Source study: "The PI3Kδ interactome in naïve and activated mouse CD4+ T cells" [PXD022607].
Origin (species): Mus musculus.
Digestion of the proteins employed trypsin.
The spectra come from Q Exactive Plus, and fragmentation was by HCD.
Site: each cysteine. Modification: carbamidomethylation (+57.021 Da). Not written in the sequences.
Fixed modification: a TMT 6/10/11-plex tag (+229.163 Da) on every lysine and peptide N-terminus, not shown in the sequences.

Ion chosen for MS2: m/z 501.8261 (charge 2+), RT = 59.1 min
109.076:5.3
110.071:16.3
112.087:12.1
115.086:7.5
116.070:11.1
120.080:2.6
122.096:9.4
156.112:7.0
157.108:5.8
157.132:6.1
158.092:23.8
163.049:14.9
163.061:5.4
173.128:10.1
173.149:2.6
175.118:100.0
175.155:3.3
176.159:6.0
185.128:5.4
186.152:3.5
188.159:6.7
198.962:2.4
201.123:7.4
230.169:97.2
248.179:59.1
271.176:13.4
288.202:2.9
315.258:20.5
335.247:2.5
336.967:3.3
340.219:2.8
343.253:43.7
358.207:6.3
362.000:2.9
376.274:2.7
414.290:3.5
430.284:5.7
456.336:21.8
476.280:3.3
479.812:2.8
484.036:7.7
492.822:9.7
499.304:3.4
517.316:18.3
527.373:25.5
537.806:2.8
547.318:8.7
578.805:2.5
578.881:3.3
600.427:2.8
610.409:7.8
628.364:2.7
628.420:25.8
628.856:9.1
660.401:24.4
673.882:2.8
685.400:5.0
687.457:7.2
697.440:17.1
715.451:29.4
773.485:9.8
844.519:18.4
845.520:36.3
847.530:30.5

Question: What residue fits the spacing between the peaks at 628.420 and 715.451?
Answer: Peak-to-peak difference 87.031; matches serine (S), residue mass 87.032.

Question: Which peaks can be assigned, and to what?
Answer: y1 +R = 175.118 | y2 +L = 288.202 | y4 +TS = 476.280 | y5 +A = 547.318 | y6 +L = 660.401 | b1 +L = 343.253 | b2 +L = 456.336 | b3 +A = 527.373 | b4 +T = 628.420 | b5 +S = 715.451 | y1-H2O = 157.108 | y1-NH3 = 158.092 | y2-NH3 = 271.176 | y3-NH3 = 358.207 | b4-H2O = 610.409 | b5-H2O = 697.440 | a1 = 315.258 | a4 = 600.427 | a5 = 687.457 | prec-H2O++ = 492.822 | int. LA-CO = 157.132 | int. SL-CO = 173.128 | int. LA = 185.128 | int. SL = 201.123 | imm. R-NH3 = 112.087 | intact tag = 230.169

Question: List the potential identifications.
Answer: LLATSLR
Probability correct: 0.99

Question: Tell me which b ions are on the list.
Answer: b1, b2, b3, b4 and b5.

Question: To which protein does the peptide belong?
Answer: Probable ATP-dependent RNA helicase DHX34 (Dhx34, Q9DBV3), residues 939 to 945.

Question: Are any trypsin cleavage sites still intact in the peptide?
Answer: None present.

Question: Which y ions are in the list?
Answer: y1, y2, y4, y5 and y6.